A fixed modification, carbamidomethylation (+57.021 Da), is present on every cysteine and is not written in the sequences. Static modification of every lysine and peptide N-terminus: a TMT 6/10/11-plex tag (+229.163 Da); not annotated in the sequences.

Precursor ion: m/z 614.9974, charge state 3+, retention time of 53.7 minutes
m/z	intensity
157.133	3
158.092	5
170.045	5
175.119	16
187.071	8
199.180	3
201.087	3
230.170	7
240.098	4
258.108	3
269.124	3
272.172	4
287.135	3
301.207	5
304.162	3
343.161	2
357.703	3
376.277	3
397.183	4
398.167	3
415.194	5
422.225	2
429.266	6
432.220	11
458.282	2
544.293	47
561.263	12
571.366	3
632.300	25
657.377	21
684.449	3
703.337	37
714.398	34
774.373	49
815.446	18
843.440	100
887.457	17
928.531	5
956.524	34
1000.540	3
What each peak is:
- 158.092: y1-NH3
- 175.119: y1
- 187.071: internal GE
- 201.087: internal AE
- 230.170: cleaved tag
- 240.098: internal EQ-H2O
- 258.108: internal EQ
- 287.135: y2-NH3
- 301.207: b1
- 304.162: y2
- 343.161: internal AAAE
- 415.194: y3-NH3
- 429.266: b2
- 432.220: y3
- 544.293: b3
- 561.263: y4
- 632.300: y5
- 657.377: b4
- 703.337: y6
- 714.398: b5
- 774.373: y7
- 815.446: a6
- 843.440: b6
- 887.457: y8
- 928.531: a7
- 956.524: b7
- 1000.540: y9
ID: AQDLGELLAAAEQER
P(correct): 0.99
Runners-up: none found
Modifications: only the fixed ones
Chemical formula: C75[13C]4H132N21[15N]O28
Matched intensity: 92%
Backbone bonds with an ion: 14 of 14
Precursor neutral mass: 1841.970 Da
Order not fixed by the main ion series: none

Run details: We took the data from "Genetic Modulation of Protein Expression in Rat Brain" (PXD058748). Species sampled: Rattus norvegicus. Sample conditions: material: whole brain. The protein sample was treated with trypsin for digestion. The fragmentation method was HCD, and the measurements were made on Orbitrap Fusion.